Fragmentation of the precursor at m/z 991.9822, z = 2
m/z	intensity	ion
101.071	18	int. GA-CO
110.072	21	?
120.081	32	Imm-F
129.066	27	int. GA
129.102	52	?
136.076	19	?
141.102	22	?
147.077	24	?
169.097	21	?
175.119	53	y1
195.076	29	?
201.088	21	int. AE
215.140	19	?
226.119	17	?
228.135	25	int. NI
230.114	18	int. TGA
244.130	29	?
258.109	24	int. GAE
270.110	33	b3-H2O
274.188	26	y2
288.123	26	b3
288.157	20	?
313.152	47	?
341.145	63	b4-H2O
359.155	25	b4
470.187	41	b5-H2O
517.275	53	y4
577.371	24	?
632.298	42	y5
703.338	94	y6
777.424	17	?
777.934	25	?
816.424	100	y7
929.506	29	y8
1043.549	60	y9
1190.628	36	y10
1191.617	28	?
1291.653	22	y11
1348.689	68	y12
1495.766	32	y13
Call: ETGAEFGTFNILADNEVR, probability 0.90
Modifications: none
Elemental formula: C86H131N23O31
Calculated monoisotopic mass: 1981.9381 Da
Matched intensity: 70%
Bond coverage: 14 of 17
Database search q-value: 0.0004
From protein: Thioredoxin domain-containing protein (AXG93_17s1020, A0A176VHX6)
Protein positions: 331-348
Order not shown by the fragments: E1-G3, N15-E16

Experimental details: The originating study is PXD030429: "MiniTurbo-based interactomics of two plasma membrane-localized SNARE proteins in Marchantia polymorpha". Species of origin: Marchantia polymorpha. The study sets up miniTurbo-based proximity biotin labelling in the liverwort Marchantia polymorpha, using the plasma membrane SNARE proteins MpSYP12A and MpSYP13B as baits. Streptavidin pulldowns are compared with a Myc co-immunoprecipitation approach to identify candidate interactors of each SNARE. Cleaved with trypsin. Acquisition details: instrument Q Exactive, fragmentation HCD.